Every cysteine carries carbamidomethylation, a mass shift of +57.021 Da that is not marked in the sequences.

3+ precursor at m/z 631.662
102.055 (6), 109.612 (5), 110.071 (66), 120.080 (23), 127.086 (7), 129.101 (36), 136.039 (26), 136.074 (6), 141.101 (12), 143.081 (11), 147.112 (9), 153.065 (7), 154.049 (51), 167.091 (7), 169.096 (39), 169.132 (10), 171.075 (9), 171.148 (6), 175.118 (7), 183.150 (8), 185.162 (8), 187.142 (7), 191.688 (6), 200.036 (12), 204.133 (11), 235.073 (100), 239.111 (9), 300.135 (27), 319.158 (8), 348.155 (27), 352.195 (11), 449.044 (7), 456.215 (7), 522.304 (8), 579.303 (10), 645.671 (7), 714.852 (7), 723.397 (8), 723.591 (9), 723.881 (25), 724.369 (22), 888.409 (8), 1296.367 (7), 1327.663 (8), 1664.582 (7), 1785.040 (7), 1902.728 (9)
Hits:
- SM(ox)IVPAMLGHTIAVHN(deam)GK (0.80)
- something unlisted (0.20)
Observed mass: 1891.964 Da
Assignments:
110.071 imm H
129.101 y1-H2O
147.112 y1
171.075 b2-CH4SO
204.133 y2
235.073 b2
300.135 int PAM
319.158 y3
348.155 b3
352.195 int HTI
456.215 y4
723.881 y14²⁺

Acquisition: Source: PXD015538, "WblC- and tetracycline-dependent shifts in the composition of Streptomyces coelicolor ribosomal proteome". Material from Streptomyces coelicolor A3(2) was analysed. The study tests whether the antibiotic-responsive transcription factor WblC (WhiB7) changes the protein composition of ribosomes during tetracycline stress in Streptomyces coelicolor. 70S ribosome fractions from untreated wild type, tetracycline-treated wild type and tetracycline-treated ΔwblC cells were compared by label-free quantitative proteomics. Conditions of this sample: strain: A3(2); material: 70S ribosome fraction; genotype: wild type; treatment: untreated. Enzymatic digestion was performed using trypsin. Instrument: Q Exactive, HCD.